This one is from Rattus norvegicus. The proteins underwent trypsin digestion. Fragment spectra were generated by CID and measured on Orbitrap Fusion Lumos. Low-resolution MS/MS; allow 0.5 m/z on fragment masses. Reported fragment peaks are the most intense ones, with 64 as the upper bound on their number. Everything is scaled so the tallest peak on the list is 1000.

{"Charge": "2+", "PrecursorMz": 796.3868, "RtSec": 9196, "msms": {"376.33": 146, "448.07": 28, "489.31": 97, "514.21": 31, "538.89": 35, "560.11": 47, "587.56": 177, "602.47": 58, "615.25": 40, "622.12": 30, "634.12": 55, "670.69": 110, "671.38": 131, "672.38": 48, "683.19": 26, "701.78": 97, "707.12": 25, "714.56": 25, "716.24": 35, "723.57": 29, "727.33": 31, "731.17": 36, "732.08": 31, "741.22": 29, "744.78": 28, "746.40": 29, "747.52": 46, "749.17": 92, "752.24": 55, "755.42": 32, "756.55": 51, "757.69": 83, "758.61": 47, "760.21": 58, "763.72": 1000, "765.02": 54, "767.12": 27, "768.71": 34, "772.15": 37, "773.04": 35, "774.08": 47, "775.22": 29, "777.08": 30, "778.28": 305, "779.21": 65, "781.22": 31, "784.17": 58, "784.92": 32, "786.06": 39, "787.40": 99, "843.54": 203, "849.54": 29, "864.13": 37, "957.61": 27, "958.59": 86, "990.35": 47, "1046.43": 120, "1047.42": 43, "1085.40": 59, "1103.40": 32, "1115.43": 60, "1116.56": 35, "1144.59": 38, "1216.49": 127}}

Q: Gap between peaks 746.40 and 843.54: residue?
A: A difference of 97.14 is observed; it matches proline (P), residue mass 97.05.

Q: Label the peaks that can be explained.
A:
m/z 843.54: y6
m/z 376.33: y1
m/z 671.38: y4-H2O
m/z 1216.49: b11
m/z 787.40: precursor-H2O^2
m/z 701.78: y11^2
m/z 489.31: y2
m/z 749.17: b6
m/z 958.59: y7
m/z 1085.40: b10-H2O
m/z 602.47: y3
m/z 634.12: b5
m/z 990.35: b9
m/z 1144.59: y9
m/z 731.17: b6-H2O
m/z 1103.40: b10
m/z 746.40: y5
m/z 448.07: b3

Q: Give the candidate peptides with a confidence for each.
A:
* [+42.0106]-M[+15.9949]EEGEDPGSLIK[+229.1629] - 99%

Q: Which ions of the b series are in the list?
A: b3, b5, b6, b9, b10 and b11.

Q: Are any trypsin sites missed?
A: No.